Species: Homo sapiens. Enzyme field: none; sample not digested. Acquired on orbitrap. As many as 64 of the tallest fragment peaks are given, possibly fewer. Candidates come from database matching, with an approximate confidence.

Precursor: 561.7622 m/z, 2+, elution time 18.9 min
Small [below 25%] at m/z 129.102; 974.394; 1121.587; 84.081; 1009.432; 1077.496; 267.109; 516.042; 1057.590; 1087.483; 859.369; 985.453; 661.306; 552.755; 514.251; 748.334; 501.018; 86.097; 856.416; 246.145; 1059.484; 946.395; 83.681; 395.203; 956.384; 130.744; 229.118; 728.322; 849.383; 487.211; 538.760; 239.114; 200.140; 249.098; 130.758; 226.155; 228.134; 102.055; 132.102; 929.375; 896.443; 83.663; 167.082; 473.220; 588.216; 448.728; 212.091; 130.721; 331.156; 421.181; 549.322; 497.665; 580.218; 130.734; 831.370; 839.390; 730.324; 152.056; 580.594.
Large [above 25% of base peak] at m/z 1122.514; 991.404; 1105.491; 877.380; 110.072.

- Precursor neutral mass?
  It comes to 1121.510 Da, via (m/z − 1.00728) × 2.

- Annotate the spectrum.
  132.102 [y1], 246.145 [y2], 728.322 [y6], 856.416 [y7], 985.453 [y8], 267.109 [b2], 395.203 [b3], 661.306 [b5], 331.156 [b5 2+], 748.334 [b6], 877.380 [b7], 228.134 [y2-H2O], 229.118 [y2-NH3], 839.390 [y7-NH3], 249.098 [b2-H2O], 514.251 [b4-H2O], 730.324 [b6-H2O], 859.369 [b7-H2O], 974.394 [b8-NH3], 487.211 [b8-H2O 2+], 239.114 [a2], 849.383 [a7], 552.755 [precursor-H2O 2+], 1122.514 [precursor], 84.081 [immonium K-NH3], 86.097 [immonium L/I], 102.055 [immonium E], 110.072 [immonium H]

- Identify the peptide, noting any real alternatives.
  * HEKHESENL, firm, 99%

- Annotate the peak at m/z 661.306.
  m/z 661.306, ion b5, the first 5 residues (HEKHE), charge 1+.